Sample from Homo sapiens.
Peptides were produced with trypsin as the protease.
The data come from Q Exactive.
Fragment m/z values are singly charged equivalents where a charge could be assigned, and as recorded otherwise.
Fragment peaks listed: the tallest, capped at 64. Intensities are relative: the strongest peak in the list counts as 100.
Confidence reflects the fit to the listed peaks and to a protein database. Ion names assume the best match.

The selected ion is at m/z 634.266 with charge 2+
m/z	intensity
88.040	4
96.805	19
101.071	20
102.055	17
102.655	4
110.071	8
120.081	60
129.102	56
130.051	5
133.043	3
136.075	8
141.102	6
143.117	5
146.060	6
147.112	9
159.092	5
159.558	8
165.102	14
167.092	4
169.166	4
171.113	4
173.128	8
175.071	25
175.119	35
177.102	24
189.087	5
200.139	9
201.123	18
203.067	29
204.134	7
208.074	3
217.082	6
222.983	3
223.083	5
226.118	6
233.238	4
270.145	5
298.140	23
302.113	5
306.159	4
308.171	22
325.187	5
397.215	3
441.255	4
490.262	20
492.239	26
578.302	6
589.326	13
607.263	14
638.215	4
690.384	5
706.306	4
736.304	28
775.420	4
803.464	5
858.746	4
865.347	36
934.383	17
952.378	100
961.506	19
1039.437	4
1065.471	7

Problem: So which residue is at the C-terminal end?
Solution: Arginine, written R.

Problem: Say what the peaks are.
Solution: y1 (175.119), y2 (306.159), y3 (492.239), y4 (607.263), y5 (736.304), y6 (865.347), y7 (952.378), y8 (1065.471), b2 (203.067), y7-H2O (934.383), b3-H2O (298.140), a1 (88.040), a2 (175.071), internal SL-CO (173.128), internal SE-CO (189.087), internal SL (201.123), internal SE (217.082), internal DW (302.113), imm. E (102.055), imm. W (159.092)

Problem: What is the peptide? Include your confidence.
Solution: DSLSEEDWMR
Estimated confidence: almost certain, 99%
Competing matches: none found

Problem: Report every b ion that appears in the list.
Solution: b2.